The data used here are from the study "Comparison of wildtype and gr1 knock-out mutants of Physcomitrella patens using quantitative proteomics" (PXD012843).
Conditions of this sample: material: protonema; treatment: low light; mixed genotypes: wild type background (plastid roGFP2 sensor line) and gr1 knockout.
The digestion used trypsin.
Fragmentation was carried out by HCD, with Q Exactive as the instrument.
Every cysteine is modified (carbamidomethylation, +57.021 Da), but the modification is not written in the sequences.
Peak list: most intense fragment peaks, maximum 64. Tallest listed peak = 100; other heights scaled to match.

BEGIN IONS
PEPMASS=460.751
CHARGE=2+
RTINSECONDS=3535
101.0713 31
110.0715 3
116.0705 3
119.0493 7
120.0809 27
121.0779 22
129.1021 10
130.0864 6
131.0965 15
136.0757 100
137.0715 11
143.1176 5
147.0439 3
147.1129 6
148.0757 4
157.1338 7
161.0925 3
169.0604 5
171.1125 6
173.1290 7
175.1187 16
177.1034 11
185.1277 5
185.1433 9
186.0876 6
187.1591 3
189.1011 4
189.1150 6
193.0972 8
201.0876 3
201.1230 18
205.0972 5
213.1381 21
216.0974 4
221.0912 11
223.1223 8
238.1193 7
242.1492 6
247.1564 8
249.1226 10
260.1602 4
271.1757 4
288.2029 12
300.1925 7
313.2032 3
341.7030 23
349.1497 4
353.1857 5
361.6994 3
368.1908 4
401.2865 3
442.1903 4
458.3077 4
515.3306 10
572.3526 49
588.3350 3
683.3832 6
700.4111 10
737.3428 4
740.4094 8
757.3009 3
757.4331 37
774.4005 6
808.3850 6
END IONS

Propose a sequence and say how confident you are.
YGQGGGIIR [confident]

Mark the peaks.
y1 (175.1187), y2 (288.2029), y3 (401.2865), y4 (458.3077), y5 (515.3306), y6 (572.3526), y7 (700.4111), y8 (757.4331), b2 (221.0912), b3 (349.1497), y2-NH3 (271.1757), y7-NH3 (683.3832), y8-NH3 (740.4094), a2 (193.0972), internal-GI-CO (143.1176), internal-GI (171.1125), internal-GQ (186.0876), imm. Q (101.0713), imm. Y (136.0757)